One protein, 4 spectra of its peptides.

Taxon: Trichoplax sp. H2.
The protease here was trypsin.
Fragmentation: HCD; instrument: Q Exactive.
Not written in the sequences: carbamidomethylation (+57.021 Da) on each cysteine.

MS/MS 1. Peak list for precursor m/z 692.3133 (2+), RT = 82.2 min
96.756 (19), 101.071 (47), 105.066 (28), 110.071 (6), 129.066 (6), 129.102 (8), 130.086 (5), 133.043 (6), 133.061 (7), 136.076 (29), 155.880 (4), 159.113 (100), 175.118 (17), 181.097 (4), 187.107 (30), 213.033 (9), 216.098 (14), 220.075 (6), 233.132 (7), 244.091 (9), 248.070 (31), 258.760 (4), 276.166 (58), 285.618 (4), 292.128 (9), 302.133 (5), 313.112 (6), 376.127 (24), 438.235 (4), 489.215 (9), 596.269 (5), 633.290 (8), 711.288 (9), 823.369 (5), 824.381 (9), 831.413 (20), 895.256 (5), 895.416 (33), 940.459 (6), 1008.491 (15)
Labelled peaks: 596.27 [y5]; 711.29 [y6 +D]; 824.38 [y7 +L]; 895.42 [y8 +A]; 1008.49 [y9 +L]; 248.07 [b2 +SC]; 376.13 [b3 +Q]; 489.22 [b4 +L]; 129.10 [y1-H2O]; 130.09 [y1-NH3]; 831.41 [y8-CH4SO]; 220.08 [a2]; 101.07 [imm Q]; 133.04 [imm C(cam)]
Potential peptides:
- SCQLALDNM[+15.9949]STK (prob. 0.99)

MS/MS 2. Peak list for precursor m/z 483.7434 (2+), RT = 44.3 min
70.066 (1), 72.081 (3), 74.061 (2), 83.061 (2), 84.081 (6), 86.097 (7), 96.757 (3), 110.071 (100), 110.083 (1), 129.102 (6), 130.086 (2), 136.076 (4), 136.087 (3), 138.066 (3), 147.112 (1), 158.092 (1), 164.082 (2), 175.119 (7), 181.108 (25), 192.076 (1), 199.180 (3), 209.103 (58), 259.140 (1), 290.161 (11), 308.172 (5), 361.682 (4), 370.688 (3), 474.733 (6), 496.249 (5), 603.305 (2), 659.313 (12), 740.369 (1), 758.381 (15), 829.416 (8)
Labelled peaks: 175.12 [y1 +R]; 496.25 [y4 +GYT]; 659.31 [y5 +Y]; 758.38 [y6 +V]; 829.42 [y7 +A]; 209.10 [b2 +HA]; 308.17 [b3 +V]; 158.09 [y1-NH3]; 259.14 [y2-NH3]; 740.37 [y6-H2O]; 370.69 [y6-H2O 2+]; 290.16 [b3-H2O]; 181.11 [a2]; 474.73 [precursor-H2O 2+]; 72.08 [imm V]; 74.06 [imm T]; 110.07 [imm H]; 136.08 [imm Y]
Potential peptides:
- HAVYGYTR (prob. 0.99)

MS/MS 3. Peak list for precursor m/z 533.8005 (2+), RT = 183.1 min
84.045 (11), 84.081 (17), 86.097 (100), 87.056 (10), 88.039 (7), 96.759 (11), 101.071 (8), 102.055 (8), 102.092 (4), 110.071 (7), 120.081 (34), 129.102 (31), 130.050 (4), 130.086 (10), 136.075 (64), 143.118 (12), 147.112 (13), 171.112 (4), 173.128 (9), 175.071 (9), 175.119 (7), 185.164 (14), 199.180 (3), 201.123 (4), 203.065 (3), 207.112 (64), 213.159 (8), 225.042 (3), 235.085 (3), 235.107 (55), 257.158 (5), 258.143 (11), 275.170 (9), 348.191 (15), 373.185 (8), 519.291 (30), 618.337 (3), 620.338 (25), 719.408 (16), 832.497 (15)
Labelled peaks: 147.11 [y1 +K]; 275.17 [y2 +Q]; 519.29 [y4 +PF]; 620.34 [y5 +T]; 719.41 [y6 +V]; 832.50 [y7 +L]; 235.11 [b2 +AY]; 348.19 [b3 +L]; 129.10 [y1-H2O]; 130.09 [y1-NH3]; 257.16 [y2-H2O]; 258.14 [y2-NH3]; 207.11 [a2]; 173.13 [VT-CO internal]; 185.16 [LV-CO internal]; 201.12 [VT internal]; 213.16 [LV internal]; 373.19 [PFQ internal]; 84.05 [imm Q-NH3]; 84.08 [imm K-NH3]; 86.10 [imm L/I]; 101.07 [imm Q]; 120.08 [imm F]; 136.08 [imm Y]
Potential peptides:
- AYLVTPFQK (prob. 0.99)

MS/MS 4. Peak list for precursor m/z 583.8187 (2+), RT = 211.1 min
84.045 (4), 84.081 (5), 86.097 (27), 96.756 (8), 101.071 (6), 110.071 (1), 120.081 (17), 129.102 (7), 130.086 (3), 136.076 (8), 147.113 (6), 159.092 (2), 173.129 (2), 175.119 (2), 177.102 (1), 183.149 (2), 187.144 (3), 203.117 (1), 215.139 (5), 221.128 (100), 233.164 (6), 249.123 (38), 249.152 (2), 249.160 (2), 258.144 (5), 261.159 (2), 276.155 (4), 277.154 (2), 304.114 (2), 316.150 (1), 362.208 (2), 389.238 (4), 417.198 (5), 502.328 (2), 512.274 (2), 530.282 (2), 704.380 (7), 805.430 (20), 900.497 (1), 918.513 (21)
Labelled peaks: 147.11 [y1 +K]; 276.16 [y2 +E]; 389.24 [y3 +I]; 502.33 [y4 +L]; 704.38 [y6 +SD]; 805.43 [y7 +T]; 918.51 [y8 +L]; 249.12 [b2 +TF]; 362.21 [b3 +L]; 129.10 [y1-H2O]; 130.09 [y1-NH3]; 258.14 [y2-H2O]; 900.50 [y8-H2O]; 221.13 [a2]; 187.14 [LT-CO internal]; 215.14 [LT internal]; 233.16 [FL-CO internal]; 261.16 [FL internal]; 304.11 [TSD internal]; 316.15 [SDL internal]; 417.20 [LTSD internal]; 84.05 [imm E-H2O]; 84.08 [imm K-NH3]; 86.10 [imm L/I]; 120.08 [imm F]
Potential peptides:
- TFLTSDLIEK (prob. 0.99)

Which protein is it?
15-hydroxyprostaglandin dehydrogenase [NAD(+)] (TRIADDRAFT_37607, B3RVY5, Trichoplax adhaerens).

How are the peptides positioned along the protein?
SCQLALDNMSTK (116-127), HAVYGYTR (158-165), TFLTSDLIEK (200-209), AYLVTPFQK (237-245).

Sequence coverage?
Sequence coverage: 39/257 residues, 15%.